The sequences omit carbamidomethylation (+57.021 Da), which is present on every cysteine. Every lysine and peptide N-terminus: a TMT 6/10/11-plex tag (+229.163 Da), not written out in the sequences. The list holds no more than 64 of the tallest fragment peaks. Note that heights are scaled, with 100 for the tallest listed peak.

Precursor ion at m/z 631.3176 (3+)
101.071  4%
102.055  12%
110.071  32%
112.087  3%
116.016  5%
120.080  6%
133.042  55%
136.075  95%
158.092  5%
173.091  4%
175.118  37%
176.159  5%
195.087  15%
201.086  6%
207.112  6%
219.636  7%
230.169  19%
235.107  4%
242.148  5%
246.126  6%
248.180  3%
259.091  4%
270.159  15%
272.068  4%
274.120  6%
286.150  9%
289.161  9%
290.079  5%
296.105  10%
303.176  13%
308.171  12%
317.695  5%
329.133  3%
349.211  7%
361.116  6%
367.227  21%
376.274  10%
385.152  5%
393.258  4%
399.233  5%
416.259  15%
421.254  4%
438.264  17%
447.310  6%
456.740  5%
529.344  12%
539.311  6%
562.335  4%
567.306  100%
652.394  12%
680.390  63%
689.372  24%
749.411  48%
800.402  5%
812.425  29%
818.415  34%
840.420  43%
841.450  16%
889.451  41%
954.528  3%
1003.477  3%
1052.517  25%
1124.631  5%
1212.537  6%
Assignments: y(1) 175.118; y(2) 303.176; y(3) 416.259; y(4) 529.344; y(5) 689.372; y(6) 818.415; y(7) 889.451; y(8) 1052.517; y(9) 1212.537; b(1) 367.227; b(2) 438.264; b(2)^2 219.636; b(3) 567.306; b(4) 680.390; b(5) 840.420; b(6) 1003.477; y(1)-NH3 158.092; y(2)-NH3 286.150; y(3)-NH3 399.233; y(6)-H2O 800.402; a(3) 539.311; a(4) 652.394; a(5) 812.425; internal-AE-CO 173.091; internal-AE 201.086; internal-YA-CO 207.112; internal-YA 235.107; internal-LQ 242.148; internal-LC-CO 246.126; internal-EC-H2O 272.068; internal-LC 274.120; internal-EC 290.079; internal-AEC 361.116; imm Q 101.071; imm E 102.055; imm H 110.071; imm R-NH3 112.087; imm C(cam) 133.042; imm Y 136.075; cleaved tag 230.169
Top candidate: HAELCYAECLLQR - 99%
Molecular formula: C78[13C]4H131N22[15N]O24S2
Calculated mass: 1890.9283 Da
Precursor error: +1.4 ppm
Backbone bonds with an ion: 12 of 12
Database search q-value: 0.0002
Source protein: Tetratricopeptide repeat protein 39B (NEMVEDRAFT_v1g187756, A7SB55)
Protein's organism: Nematostella vectensis

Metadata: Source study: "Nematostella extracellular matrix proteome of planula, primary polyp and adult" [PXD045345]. Organism(s): Nematostella vectensis. Sample details: material: decellularized mesoglea (extracellular matrix). The proteins were cleaved with trypsin. Instrument for these spectra: Q Exactive.